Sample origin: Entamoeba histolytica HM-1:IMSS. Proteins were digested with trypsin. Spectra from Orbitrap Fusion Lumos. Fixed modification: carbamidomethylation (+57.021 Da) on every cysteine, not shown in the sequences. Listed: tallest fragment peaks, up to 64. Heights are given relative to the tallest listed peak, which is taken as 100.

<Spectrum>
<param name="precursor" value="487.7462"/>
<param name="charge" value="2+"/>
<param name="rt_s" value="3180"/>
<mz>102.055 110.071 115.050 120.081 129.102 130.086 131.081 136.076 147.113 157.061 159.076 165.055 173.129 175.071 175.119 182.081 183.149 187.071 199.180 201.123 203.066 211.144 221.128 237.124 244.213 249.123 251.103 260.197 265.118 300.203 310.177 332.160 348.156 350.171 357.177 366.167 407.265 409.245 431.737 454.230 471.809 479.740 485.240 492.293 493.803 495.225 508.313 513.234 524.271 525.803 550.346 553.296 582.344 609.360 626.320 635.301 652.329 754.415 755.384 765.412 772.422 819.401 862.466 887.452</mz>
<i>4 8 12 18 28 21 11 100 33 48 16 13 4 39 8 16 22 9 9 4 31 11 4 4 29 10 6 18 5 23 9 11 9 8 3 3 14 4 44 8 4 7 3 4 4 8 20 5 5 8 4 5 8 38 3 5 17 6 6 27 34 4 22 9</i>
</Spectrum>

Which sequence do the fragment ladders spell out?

The neutral mass is 973.478 Da for the 2+ precursor at m/z 487.7462.

The y series is read from the C-terminus and starts from water plus a proton (19.018):
y1 147.113: +128.095 = K
y2 260.197: +113.084 = L/I
y3 407.265: +147.068 = F
y4 508.313: +101.048 = T
y5 609.360: +101.047 = T
y6 772.422: +163.062 = Y
y7 887.452: +115.030 = D
Gap from the last y ion to MH+: 87.03 = S

The match is the peptide SDYTTFIK. Its calculated mass is 973.476 Da. These steps cannot tell L from I.

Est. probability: 0.99
Identified fragments: 120.081: immonium F, 129.102: y1-H2O, 130.086: y1-NH3, 136.076: immonium Y, 147.113: y1, 175.071: a2, 203.066: b2, 221.128: internal TF-CO, 237.124: internal YT-CO, 249.123: internal TF, 260.197: y2, 265.118: internal YT, 332.160: internal TTF-H2O, 348.156: internal YTT-H2O, 350.171: internal TTF, 366.167: internal YTT, 407.265: y3, 508.313: y4, 513.234: internal YTTF, 609.360: y5, 754.415: y6-H2O, 772.422: y6, 887.452: y7